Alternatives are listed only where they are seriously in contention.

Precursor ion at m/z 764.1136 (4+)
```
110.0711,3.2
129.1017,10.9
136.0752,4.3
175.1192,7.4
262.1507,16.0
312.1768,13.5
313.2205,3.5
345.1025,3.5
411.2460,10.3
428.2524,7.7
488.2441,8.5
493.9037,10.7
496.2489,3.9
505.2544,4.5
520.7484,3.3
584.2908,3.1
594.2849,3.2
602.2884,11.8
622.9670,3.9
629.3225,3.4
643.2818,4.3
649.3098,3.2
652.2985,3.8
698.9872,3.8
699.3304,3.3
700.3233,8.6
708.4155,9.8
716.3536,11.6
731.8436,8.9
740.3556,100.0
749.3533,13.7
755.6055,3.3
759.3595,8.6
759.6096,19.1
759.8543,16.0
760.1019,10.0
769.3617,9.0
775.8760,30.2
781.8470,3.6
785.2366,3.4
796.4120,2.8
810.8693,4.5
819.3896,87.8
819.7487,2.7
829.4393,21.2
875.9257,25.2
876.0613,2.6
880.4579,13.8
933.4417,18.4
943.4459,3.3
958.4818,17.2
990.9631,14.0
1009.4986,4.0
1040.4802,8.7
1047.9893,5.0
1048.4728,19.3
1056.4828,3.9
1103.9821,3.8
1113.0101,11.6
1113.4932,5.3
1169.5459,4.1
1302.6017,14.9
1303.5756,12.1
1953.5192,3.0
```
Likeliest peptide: KALDSNSLENDDLSAPGREPGHFNPESR at M+1 [0.50]; alternatively KALDSNSLEN(deam)DDLSAPGREPGHFNPESR [0.40]
Source protein: Leucine-rich repeat flightless-interacting protein 1 (LRRFIP1, Q32MZ4); Protein positions: 762-789; Protein's organism: Homo sapiens; Observed mass: 3052.425 Da (M+1 peak)
What each peak is for the leading candidate: y13^2+ at 740.36; y15^2+ at 819.39; y14^2+ at 775.88; y16^2+ at 875.93; b8 at 829.44; p-17^4+ at 759.61; y17^2+ at 933.44; b9 at 958.48; y2 at 262.15; p-17^4+ iso1 at 759.85; b12 at 1302.60; y18^2+ at 990.96; y6 at 749.35; y5 at 602.29; b7 at 716.35; y13^3+ at 493.90; p-17^4+ iso2 at 760.10; y13-17^2+ at 731.84; y9 at 1040.48; p-18^4+ at 759.36; y4 at 488.24; b4 at 428.25; y1 at 175.12; y19^2+ at 1047.99; y15-17^2+ at 810.87; b12-17^2+ at 643.28; y10 at 1169.55; y19^3+ at 698.99; y20-17^2+ at 1103.98; b3 at 313.22; internal-NDD at 345.10; b6 at 629.32; y9^2+ at 520.75; y8 at 943.45; b7-17 at 699.33; b11^2+ at 594.28; H immonium at 110.07; y16^3+ at 584.29

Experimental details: Organism of origin: Homo sapiens. The proteins underwent trypsin digestion. How were the ions fragmented? By HCD.